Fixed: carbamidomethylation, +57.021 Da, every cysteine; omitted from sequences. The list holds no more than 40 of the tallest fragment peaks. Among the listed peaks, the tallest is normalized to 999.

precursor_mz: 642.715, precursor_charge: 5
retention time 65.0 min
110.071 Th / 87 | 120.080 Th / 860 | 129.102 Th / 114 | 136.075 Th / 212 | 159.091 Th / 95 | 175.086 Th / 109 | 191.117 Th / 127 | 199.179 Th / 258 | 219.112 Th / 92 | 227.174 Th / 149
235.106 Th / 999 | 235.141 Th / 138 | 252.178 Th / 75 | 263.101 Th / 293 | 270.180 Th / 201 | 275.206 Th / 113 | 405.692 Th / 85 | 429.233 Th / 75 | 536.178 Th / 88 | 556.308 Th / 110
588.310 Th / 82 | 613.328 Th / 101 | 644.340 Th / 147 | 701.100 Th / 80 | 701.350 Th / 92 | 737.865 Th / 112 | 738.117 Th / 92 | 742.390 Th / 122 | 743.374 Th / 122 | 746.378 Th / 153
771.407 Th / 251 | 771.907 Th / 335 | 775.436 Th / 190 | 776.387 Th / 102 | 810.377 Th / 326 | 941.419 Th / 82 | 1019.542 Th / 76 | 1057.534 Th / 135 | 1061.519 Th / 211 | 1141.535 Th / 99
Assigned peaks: 275.206 y2 +KK; 810.377 y6; 405.692 y6 2+; 941.419 y7 +M; 1141.535 y9 +TV; 263.101 b2 +DF; 129.102 y1-H2O; 235.106 a2; 191.117 int FA-CO; 219.112 int FA; 536.178 int PCYD; 110.071 immonium H; 120.080 immonium F; 136.075 immonium Y
Peptide candidates: {"DFFAQQQHLTPDKIYHVTVMPCYDKK": "60%"}
Likely also present: VGIIPPKGCLLYGPPGTGK, charge 3, m/z 642.03; its peaks: 270.180 b3; 556.308 y6; 613.328 y7; 776.387 y8

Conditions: Organism of origin: Homo sapiens. Sample details: extract: whole proteome; method: triplex SILAC (light/medium/heavy), basic reversed-phase fractionation, Q Exactive; silac mix: light lenalidomide 1 uM, medium lenalidomide 10 uM, heavy DMSO; fraction: 22. Digestion: trypsin. Fragmentation was carried out by HCD.